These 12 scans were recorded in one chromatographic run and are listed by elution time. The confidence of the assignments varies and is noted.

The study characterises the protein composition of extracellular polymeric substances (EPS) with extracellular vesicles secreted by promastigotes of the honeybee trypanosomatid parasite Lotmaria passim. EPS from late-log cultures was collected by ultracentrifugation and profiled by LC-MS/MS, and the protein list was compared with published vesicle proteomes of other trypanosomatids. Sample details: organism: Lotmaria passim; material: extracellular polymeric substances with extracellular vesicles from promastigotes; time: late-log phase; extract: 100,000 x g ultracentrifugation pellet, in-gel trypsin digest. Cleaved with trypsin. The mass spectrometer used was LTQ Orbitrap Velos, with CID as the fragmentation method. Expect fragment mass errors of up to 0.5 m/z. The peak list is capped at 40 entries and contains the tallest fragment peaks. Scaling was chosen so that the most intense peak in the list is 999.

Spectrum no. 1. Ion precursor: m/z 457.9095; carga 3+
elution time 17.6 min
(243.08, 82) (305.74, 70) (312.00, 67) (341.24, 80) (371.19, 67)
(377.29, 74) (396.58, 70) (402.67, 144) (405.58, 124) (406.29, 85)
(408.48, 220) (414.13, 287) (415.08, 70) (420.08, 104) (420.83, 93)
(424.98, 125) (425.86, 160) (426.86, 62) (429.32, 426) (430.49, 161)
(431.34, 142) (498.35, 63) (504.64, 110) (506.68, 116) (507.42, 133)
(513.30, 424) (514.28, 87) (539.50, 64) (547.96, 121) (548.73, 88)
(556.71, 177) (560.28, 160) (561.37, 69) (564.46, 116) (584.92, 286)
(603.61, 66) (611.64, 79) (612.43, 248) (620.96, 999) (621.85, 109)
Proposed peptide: KNQAAPAEGQTVR as its M+2 isotope
Estimated confidence: 0.98
Modifications: none
Fragment matches: 243.08 b2 | 305.74 b6^2 | 341.24 b7^2 | 371.19 b3 | 429.32 y8^2 | 498.35 b10^2 | 513.30 b5 | 514.28 b5 isotope | 560.28 y5 | 561.37 y5 isotope | 564.46 y11^2 | 620.96 y12^2

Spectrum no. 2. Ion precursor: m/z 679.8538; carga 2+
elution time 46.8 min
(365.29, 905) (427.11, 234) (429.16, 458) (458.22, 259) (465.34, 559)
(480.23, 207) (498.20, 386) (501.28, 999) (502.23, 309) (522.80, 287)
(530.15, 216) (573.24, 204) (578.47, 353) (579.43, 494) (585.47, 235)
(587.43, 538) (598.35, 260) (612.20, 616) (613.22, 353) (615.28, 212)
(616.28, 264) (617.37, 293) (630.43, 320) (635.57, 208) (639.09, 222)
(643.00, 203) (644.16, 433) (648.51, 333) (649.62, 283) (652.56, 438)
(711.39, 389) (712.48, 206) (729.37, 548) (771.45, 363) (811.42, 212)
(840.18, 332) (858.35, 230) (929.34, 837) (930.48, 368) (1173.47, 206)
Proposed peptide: AIEDGTWRPGQK as its M+1 isotope
Estimated confidence: 0.99
Modifications: none
Fragment matches: 429.16 y4 or b4 | 458.22 a5 | 465.34 y8^2 or b8^2 | 522.80 y9^2 | 585.47 y5 | 587.43 y10^2 or b6 | 644.16 y11^2 | 771.45 y6 | 929.34 y8 or b8 | 1173.47 y10

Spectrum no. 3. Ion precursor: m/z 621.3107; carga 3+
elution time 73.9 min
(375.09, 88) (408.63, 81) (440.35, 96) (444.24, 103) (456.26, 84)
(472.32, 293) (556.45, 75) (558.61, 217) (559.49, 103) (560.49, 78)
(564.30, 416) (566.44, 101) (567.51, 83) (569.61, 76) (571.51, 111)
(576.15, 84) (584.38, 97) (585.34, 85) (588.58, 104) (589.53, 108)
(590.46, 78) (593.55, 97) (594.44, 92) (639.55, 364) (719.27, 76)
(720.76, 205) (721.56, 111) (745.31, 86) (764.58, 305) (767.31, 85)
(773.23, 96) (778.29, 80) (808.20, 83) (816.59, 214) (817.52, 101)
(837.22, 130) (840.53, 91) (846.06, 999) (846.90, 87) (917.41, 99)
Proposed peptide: no peptide assigned

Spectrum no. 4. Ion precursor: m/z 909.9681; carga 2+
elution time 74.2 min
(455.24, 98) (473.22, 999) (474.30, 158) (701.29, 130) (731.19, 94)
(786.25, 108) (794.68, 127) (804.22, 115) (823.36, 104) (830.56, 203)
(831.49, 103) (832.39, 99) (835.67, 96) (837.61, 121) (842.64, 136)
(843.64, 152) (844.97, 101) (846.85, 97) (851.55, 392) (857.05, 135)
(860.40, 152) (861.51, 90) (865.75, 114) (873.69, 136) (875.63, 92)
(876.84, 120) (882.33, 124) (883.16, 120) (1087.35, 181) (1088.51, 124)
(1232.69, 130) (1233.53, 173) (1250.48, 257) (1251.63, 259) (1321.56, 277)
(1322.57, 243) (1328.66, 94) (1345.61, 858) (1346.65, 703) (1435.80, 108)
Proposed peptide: LQAAIAYEQEDIPQTK as its M+1 isotope
Estimated confidence: 0.70
Also possible: LQAAIAYEQ(+0.98)EDIPQTK (0.25)
Fragment matches under the best match: 455.24 y4-H2O | 473.22 y4 | 474.30 y4 isotope | 701.29 y6 | 860.40 b8 | 861.51 b8 isotope | 1087.35 y9 | 1088.51 y9 isotope | 1233.53 y10-NH3 | 1250.48 y10 | 1321.56 y11 | 1322.57 y11 isotope | 1328.66 b12-NH3 | 1345.61 b12 | 1346.65 b12 isotope

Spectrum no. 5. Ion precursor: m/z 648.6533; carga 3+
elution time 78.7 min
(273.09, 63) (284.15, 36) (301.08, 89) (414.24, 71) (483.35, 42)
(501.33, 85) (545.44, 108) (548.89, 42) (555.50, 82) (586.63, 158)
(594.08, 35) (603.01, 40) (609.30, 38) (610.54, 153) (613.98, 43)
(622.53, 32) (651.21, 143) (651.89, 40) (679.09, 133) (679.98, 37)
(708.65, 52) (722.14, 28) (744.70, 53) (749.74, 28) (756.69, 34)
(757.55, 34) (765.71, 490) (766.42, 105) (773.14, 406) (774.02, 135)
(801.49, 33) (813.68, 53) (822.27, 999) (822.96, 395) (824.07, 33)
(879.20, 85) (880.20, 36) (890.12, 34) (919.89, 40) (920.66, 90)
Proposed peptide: NWINDPN(+0.98)GPYRDPVTGK
Estimated confidence: 0.80
Also possible: NWINDPNGPYRDPVTGK as its M+1 isotope (0.05)
Fragment matches under the best match: 273.09 a2 | 284.15 b2-NH3 | 301.08 b2 | 414.24 b3 | 483.35 y5-H2O | 501.33 y5 | 545.44 y10^2 | 586.63 b10^2 | 603.01 y11^2 | 651.21 y12^2 | 765.71 y14^2 | 822.27 y15^2

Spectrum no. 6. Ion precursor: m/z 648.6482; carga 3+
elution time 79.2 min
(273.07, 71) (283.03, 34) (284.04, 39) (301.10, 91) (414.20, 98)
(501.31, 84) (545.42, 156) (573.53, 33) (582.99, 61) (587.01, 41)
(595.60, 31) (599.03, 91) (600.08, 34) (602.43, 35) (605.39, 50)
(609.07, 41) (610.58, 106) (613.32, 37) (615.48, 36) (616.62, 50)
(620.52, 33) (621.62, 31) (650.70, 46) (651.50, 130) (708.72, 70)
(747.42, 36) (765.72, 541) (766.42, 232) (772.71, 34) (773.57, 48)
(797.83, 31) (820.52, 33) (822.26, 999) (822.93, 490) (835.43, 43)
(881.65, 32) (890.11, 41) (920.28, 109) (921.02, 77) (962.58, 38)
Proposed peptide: NWINDPN(+0.98)GPYRDPVTGK
Estimated confidence: 0.85
Modifications: deamidation on N7; Error: +2.8 ppm; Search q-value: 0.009
Fragment matches: 273.07 a2 | 283.03 b2-H2O | 284.04 b2-NH3 | 301.10 b2 | 414.20 b3 | 501.31 y5 | 545.42 y10^2 | 651.50 y12^2 | 765.72 y14^2 | 820.52 b14^2 | 822.26 y15^2

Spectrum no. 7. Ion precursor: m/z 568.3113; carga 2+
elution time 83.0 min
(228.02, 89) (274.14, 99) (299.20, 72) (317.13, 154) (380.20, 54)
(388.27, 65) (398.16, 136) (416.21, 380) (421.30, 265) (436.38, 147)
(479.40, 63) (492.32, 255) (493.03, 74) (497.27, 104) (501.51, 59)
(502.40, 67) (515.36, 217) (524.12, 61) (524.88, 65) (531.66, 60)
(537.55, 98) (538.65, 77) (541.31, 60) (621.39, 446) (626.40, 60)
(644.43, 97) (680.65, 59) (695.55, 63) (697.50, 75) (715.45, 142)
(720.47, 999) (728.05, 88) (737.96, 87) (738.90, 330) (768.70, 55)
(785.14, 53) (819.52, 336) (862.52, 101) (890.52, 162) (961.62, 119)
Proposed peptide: SSAAVVEAFVR
Estimated confidence: 0.99
Modifications: none; Error: +4.2 ppm
Fragment matches: 228.02 b3-H2O | 274.14 y2 | 299.20 b4-H2O | 317.13 b4 | 388.27 a5 | 398.16 b5-H2O | 416.21 b5 | 421.30 y3 | 492.32 y4 | 497.27 b6-H2O | 515.36 b6 | 524.88 y10^2 | 621.39 y5 | 626.40 b7-H2O | 644.43 b7 | 697.50 b8-H2O | 715.45 b8 | 720.47 y6 | 819.52 y7 | 862.52 b9 | 890.52 y8 | 961.62 y9

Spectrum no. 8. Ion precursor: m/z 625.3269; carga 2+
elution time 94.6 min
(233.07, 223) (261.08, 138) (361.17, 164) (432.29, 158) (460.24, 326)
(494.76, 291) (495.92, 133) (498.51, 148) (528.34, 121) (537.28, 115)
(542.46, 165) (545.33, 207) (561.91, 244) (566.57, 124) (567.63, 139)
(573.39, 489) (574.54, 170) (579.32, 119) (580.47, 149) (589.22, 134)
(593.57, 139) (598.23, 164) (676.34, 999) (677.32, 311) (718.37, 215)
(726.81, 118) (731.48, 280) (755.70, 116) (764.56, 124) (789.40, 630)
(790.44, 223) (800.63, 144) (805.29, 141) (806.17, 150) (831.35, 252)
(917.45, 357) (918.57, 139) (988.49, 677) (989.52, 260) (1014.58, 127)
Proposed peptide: FLAGAIGEEWR as its M+1 isotope
Estimated confidence: 0.99
Modifications: none; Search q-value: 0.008
Fragment matches: 261.08 b2 | 361.17 y2 | 432.29 a5 | 460.24 b5 | 494.76 y9^2 | 545.33 a6 | 573.39 b6 | 574.54 b6 isotope | 676.34 y5 | 677.32 y5 isotope | 789.40 y6 | 790.44 y6 isotope | 917.45 y8 | 918.57 y8 isotope | 988.49 y9 | 989.52 y9 isotope

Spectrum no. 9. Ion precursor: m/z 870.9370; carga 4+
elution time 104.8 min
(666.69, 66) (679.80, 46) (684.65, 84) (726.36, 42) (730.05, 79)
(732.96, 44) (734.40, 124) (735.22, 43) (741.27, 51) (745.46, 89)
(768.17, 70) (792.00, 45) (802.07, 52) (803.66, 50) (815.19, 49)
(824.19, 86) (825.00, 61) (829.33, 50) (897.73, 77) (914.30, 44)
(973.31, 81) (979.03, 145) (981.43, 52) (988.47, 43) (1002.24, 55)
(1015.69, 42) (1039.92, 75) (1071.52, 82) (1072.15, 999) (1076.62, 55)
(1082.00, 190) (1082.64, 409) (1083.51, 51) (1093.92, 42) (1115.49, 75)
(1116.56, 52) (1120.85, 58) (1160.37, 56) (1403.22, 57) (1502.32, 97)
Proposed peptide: unidentified

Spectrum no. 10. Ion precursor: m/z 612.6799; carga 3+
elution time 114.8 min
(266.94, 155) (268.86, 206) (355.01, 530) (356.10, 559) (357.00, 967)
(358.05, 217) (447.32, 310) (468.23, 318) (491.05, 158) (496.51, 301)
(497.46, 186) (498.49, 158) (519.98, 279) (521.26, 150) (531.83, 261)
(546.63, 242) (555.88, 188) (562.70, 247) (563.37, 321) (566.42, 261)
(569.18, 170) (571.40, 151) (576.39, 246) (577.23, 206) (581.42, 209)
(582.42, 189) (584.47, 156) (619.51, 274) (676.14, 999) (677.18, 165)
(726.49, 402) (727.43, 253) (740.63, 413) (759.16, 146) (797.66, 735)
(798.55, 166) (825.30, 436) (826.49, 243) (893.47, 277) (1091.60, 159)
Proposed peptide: QINELIEAVVMPITHK as its M+1 isotope
Estimated confidence: 0.90
Modifications: none; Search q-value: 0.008
Fragment matches: 356.10 b3 | 447.32 b8-H2O^2 | 468.23 b4-NH3 | 562.70 y10^2 | 619.51 y11^2 | 676.14 y12^2 | 726.49 y6 | 740.63 y13^2 | 797.66 y14^2 | 825.30 y7 | 826.49 y7 isotope | 893.47 b8-H2O | 1091.60 b10-H2O

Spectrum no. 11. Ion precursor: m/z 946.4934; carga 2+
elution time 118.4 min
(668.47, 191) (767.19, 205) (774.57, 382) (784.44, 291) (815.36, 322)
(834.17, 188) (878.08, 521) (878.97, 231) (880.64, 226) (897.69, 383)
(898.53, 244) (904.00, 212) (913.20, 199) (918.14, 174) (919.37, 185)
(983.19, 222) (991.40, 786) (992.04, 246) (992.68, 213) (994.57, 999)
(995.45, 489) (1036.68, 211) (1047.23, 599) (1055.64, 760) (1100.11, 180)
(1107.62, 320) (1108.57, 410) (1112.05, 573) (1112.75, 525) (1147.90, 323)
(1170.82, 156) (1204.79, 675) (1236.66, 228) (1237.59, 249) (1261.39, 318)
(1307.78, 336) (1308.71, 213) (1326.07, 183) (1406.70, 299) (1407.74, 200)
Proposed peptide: AGELNVAEIGYGALSDLAK as its M+1 isotope
Estimated confidence: 0.85
Modifications: none; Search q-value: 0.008
Fragment matches: 774.57 y8 | 784.44 b8 | 994.57 y10 | 995.45 y10 isotope | 1107.62 y11 | 1236.66 y12 | 1307.78 y13 | 1308.71 y13 isotope | 1406.70 y14 | 1407.74 y14 isotope

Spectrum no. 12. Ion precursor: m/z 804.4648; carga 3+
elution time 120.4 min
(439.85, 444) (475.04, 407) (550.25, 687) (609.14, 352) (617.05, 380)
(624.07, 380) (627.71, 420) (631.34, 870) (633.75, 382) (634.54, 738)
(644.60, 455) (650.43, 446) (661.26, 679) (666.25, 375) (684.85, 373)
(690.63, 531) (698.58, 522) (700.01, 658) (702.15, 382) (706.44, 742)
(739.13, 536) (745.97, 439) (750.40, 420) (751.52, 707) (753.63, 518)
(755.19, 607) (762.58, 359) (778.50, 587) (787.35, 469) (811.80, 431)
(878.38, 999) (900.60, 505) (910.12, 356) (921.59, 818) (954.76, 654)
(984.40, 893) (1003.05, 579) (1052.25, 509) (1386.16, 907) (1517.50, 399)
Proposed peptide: DAQGVAVPVPDVVQKRALAHLAR as its M+1 isotope
Estimated confidence: 0.35
Fragment matches: 684.85 b20^3 | 739.13 y13^2 | 751.52 y7 | 787.35 y14^2